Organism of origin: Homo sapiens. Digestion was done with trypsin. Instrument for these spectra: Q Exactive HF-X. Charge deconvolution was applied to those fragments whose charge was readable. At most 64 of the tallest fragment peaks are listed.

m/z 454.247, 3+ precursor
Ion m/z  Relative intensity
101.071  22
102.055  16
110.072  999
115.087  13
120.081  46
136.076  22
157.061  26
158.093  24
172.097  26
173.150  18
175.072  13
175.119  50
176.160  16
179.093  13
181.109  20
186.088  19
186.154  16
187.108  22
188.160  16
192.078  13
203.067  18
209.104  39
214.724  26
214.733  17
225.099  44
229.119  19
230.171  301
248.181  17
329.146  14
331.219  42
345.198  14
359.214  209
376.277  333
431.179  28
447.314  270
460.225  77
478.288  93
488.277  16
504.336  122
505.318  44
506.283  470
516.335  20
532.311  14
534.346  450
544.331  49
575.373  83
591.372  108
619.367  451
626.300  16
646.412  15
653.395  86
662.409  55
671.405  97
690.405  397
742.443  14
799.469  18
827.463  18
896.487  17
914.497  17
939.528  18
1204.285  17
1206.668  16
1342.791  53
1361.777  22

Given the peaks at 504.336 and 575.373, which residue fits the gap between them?
That is a gap of 71.037, so it matches alanine (A) (residue mass 71.037).

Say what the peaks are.
376.277 y1 +K(+229.16)
447.314 y2 +A
504.336 y3 +G
575.373 y4 +A
646.412 y5 +A
203.067 b2 +SD
431.179 b4 +ID
175.072 a2
230.171 intact tag

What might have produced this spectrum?
SDIDVNAAAGAK(+229.16)
How sure: near certain, 99%
Also possible: none

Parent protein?
CLIP-associating protein 2 (CLASP2, O75122), residues 370 to 381.

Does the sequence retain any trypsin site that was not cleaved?
Zero missed sites.

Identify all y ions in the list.
y1, y2, y3, y4 and y5.

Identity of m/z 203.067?
The identity of the m/z 203.067 peak is b2: the first 2 residues (SD), charge 1+.